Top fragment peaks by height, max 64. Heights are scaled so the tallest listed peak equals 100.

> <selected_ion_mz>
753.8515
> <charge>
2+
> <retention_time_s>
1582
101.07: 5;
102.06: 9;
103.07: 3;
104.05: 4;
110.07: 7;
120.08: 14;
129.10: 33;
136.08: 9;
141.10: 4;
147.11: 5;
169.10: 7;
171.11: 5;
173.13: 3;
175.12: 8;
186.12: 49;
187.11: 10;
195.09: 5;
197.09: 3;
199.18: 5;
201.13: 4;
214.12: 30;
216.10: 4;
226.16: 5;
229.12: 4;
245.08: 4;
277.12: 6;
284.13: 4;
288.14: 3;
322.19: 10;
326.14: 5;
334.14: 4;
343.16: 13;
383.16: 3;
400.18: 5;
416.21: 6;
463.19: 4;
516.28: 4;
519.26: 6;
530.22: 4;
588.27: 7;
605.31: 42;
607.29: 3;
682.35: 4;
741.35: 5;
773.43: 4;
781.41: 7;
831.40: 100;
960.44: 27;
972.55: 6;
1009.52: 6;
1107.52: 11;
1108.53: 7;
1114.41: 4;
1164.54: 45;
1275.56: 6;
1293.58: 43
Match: NVEGFEPEPGEFR
P(correct): 0.99
PTMs: none
Error: +6.5 ppm
Explained intensity: 70%
Backbone bonds with an ion: 8 of 12
Source protein: DEAD-box ATP-dependent RNA helicase RhpA (C3Y92_01245, A0A4P6HG71)
Stretches of unproven order: N1-V2, P7-E8, P9-E11
Peak labels:
102.06,E immonium
120.08,F immonium
175.12,y1
186.12,a2
197.09,b2-NH3
201.13,int(VE-CO)
214.12,b2
229.12,int(VE)
277.12,int(FE)
284.13,int(EPG)
322.19,y2
326.14,b3-NH3
334.14,int(EGF)
343.16,b3
400.18,b4
416.21,y7(2+)
463.19,int(EGFE)
605.31,y5
831.40,y7
960.44,y8
1107.52,y9
1164.54,y10
1275.56,y11-H2O
1293.58,y11

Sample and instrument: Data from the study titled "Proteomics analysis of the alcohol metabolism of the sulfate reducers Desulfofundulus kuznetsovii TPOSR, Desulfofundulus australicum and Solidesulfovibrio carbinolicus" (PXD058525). Experimental condition: material: cells; genotype: wild type; treatment: electron donor: ethanol; dose: 20 mM; medium: sulfate basal medium with cobalt and vitamin B12; time: mid-exponential phase. Digestion was done with trypsin. Tandem mass spectra were obtained on Orbitrap Exploris 480 by means of HCD fragmentation.